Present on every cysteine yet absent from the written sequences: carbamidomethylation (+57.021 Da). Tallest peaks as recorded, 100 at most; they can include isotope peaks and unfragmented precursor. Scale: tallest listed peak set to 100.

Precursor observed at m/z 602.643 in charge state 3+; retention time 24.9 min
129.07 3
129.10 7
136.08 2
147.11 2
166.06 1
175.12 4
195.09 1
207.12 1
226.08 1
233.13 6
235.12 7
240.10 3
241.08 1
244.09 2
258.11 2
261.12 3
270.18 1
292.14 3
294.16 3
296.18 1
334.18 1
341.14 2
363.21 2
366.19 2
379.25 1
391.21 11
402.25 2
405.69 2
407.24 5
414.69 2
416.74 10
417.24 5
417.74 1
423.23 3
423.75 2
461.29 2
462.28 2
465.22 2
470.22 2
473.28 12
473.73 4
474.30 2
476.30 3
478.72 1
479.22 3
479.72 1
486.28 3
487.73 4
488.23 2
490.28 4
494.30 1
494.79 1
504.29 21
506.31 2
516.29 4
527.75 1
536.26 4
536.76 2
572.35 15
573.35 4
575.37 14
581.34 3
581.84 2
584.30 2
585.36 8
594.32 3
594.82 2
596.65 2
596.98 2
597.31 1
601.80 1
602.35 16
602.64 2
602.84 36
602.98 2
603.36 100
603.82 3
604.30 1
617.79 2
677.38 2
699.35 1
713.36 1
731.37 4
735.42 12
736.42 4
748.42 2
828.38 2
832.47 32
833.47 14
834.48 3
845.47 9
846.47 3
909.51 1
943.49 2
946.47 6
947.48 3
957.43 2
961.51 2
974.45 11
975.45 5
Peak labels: Imm-Y at 136.08, y1 at 175.12, int. EN-H2O at 226.08, int. PY-CO at 233.13, int. EN at 244.09, int. PY at 261.12, int. NEP at 341.14, b6++ at 366.19, y3 at 402.25, b7-NH3++ at 414.69, y7++ at 416.74, y7++ 13C at 417.24, y7++ 13C2 at 417.74, b4 at 473.28, b8-H2O++ at 478.72, b8-NH3++ at 479.22, b8-NH3++ 13C at 479.72, b8++ at 487.73, b8++ 13C at 488.23, b9-NH3++ at 527.75, b9++ at 536.26, b9++ 13C at 536.76, y5 at 572.35, y5 13C at 573.35, prec+++ at 602.64, prec+++ 13C at 602.98, b10++ at 617.79, b6-H2O at 713.36, b6 at 731.37, y6 at 735.42, y6 13C at 736.42, b7-NH3 at 828.38, y7 at 832.47, y7 13C at 833.47, y7 13C2 at 834.48, y8-H2O at 943.49, b8-NH3 at 957.43, y8 at 961.51, b8 at 974.45, b8 13C at 975.45
Proposed sequence: SRKTEENEPYVANLR, probability 0.99
Mods: none; Chemical formula: C76H124N24O27; Calculated mass: 1804.9068 Da; Intensity explained: 36%; Backbone bonds with an ion: 8 of 14; Protein match: Alpha-2-macroglobulin (LOC127362918, A0A8P4G962); Residues: 420-434; Protein's organism: Dicentrarchus labrax; Measured neutral mass: 1804.907 Da

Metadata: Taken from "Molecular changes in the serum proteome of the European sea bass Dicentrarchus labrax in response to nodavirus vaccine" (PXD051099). Derived from Dicentrarchus labrax. The proteins had been digested by trypsin. Spectrometer: Orbitrap Exploris 480.